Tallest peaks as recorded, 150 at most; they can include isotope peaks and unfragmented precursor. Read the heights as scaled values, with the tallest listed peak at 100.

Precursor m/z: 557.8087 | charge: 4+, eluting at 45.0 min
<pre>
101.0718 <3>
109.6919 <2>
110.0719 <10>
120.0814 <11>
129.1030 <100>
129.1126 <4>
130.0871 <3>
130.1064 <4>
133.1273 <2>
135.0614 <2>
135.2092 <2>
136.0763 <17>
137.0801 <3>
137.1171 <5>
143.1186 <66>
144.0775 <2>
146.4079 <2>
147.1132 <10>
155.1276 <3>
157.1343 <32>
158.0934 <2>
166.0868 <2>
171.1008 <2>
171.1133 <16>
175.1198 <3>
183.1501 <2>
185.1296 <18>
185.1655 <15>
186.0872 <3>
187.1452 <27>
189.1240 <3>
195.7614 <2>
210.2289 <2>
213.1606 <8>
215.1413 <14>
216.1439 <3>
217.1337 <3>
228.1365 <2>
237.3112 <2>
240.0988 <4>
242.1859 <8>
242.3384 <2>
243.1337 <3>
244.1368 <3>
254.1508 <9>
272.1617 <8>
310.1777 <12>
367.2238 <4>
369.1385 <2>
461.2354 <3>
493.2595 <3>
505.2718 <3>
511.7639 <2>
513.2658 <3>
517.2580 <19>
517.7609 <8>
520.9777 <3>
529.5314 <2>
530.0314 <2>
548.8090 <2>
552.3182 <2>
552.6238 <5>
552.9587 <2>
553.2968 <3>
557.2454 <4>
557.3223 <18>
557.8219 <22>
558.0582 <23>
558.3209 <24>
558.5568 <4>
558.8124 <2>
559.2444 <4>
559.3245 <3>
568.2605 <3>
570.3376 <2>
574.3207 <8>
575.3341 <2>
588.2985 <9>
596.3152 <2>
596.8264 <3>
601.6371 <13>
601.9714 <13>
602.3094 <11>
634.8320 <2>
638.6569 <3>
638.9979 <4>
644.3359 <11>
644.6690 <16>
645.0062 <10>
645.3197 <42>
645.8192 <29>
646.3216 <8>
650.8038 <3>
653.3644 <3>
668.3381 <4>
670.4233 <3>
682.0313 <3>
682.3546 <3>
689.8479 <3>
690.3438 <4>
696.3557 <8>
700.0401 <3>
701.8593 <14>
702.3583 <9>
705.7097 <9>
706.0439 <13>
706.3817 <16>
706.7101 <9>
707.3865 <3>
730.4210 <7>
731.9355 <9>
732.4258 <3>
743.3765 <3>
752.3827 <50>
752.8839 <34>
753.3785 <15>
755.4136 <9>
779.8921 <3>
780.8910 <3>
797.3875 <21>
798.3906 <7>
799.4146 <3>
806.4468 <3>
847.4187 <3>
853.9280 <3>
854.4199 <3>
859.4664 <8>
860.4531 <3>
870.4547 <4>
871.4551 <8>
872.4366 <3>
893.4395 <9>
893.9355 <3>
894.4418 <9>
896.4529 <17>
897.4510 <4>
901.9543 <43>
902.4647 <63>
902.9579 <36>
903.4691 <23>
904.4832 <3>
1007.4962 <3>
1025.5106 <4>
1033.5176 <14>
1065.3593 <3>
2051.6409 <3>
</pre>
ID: LAIKPFYQNKDITKEEYK, 0.99
Modifications: none
Formula: C104H162N24O30
Theoretical neutral mass: 2227.1889 Da
Error: +7.5 ppm
Observed mass: 2227.206 Da
Residues whose order the peaks leave open: P5-F6, Y7-K10, D11-T13
Identified fragments: {"129.1030": "y1-H2O+", "901.9543": "y14++", "157.1343": "a2+", "185.1296": "b2+", "136.0763": "imm Y", "644.6690": "y15+++ M+1", "706.3817": "y17+++ M+2", "706.0439": "y17+++ M+1", "601.9714": "y14+++ M+1", "601.6371": "y14+++", "310.1777": "y2+", "120.0814": "imm F", "644.3359": "y15+++", "602.3094": "y14+++ M+2", "645.0062": "y15+++ M+2", "147.1132": "y1+", "706.7101": "y17+++ M+3", "705.7097": "y17+++", "893.4395": "y14-NH3++", "696.3557": "y5+", "1025.5106": "y8+", "690.3438": "y11-NH3++ M+1", "130.1064": "y1-H2O+ M+1", "568.2605": "y4+", "101.0718": "imm Q", "130.0871": "y1-NH3+", "893.9355": "y14-NH3++ M+1", "779.8921": "y12++", "682.0313": "y16+++", "553.2968": "precursor-H2O++++", "137.0801": "imm Y M+1", "689.8479": "y11-NH3++", "513.2658": "y8++", "1007.4962": "y8-H2O+", "670.4233": "b6+", "529.5314": "y17++++"}

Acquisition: The analysed material came from Homo sapiens. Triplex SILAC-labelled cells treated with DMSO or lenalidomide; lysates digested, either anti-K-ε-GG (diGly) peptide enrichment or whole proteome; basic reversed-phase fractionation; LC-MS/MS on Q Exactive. Digestion enzyme: trypsin. For these spectra the fragmentation method was HCD.